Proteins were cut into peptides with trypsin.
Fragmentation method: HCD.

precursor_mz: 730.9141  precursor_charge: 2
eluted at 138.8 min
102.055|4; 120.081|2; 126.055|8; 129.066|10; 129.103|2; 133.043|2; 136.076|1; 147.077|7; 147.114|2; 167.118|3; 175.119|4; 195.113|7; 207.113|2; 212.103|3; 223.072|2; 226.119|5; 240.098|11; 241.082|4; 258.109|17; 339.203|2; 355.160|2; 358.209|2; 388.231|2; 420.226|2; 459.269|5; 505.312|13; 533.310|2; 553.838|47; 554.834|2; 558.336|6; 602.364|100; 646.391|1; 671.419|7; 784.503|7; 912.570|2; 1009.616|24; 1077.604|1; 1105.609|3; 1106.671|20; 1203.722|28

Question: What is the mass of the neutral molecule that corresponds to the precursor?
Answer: Using (m/z − 1.00728) × 2, the mass is 1459.814 Da.

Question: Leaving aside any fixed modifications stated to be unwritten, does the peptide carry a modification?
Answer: No, none.

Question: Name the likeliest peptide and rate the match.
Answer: EQPPPQLLVAAAAR (0.99)

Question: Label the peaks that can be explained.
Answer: {"a1": 102.055, "internal PP-CO": 167.118, "y1": 175.119, "internal PP": 195.113, "internal QP": 226.119, "b2-H2O": 240.098, "b2-NH3": 241.082, "b2": 258.109, "internal PQL": 339.203, "b3": 355.160, "y4": 388.231, "internal QPPP": 420.226, "y5": 459.269, "y10^2": 505.312, "internal PPPQL": 533.310, "y11^2": 553.838, "y6": 558.336, "y12^2": 602.364, "internal PPPQLL": 646.391, "y7": 671.419, "y8": 784.503, "y9": 912.570, "y10": 1009.616, "y11": 1106.671, "y12": 1203.722}

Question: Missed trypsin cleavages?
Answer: The peptide contains none.

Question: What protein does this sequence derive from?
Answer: Homeobox protein engrailed-1 (EN1, Q05925), residues 120 to 133.

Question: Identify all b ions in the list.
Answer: b2 and b3.

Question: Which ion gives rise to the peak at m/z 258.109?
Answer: m/z 258.109 represents b2, namely the first 2 residues (EQ), charge 1+.